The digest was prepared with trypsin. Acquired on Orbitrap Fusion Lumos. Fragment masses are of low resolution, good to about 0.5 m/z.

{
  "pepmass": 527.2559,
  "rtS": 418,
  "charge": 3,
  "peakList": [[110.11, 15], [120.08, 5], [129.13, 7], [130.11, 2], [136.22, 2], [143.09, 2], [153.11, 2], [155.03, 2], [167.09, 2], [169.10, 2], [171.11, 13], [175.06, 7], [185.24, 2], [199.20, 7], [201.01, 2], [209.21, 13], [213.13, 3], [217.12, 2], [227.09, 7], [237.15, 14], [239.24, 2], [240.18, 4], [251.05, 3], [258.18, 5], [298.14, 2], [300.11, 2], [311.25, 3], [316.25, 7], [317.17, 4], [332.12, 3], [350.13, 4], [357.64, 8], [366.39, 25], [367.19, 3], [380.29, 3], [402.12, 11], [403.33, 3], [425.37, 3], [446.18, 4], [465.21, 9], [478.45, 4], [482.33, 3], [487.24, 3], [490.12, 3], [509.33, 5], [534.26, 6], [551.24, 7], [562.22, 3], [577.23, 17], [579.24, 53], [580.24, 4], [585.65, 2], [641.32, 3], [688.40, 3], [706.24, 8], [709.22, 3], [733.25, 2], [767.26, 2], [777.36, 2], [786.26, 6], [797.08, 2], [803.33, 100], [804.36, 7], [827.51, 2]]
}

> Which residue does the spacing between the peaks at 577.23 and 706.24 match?
It works out to 129.01, which fits glutamate (E) (residue mass 129.04).

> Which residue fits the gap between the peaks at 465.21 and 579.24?
Observed 114.03, residue mass 114.04, matched to asparagine (N).

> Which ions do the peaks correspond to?
175.06 = y1+, 209.21 = a2+, 237.15 = b2+, 300.11 = y3-NH3+, 332.12 = b3-H2O+, 350.13 = b3+, 402.12 = y7++, 446.18 = y4+, 465.21 = b4+, 562.22 = b5-NH3+, 577.23 = y5+, 579.24 = b5+, 580.24 = b5+ 13C, 706.24 = y6+, 777.36 = b7+, 803.33 = y7+, 804.36 = y7+ 13C

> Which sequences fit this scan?
HVLDNPTPEMEAAR
How sure: confident, 99%

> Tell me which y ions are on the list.
y1, y4, y5, y6 and y7.

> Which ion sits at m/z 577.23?
Ion y5+ is the peak at m/z 577.23: the last 5 residues (MEAAR), charge 1+.

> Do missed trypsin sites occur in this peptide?
There are none.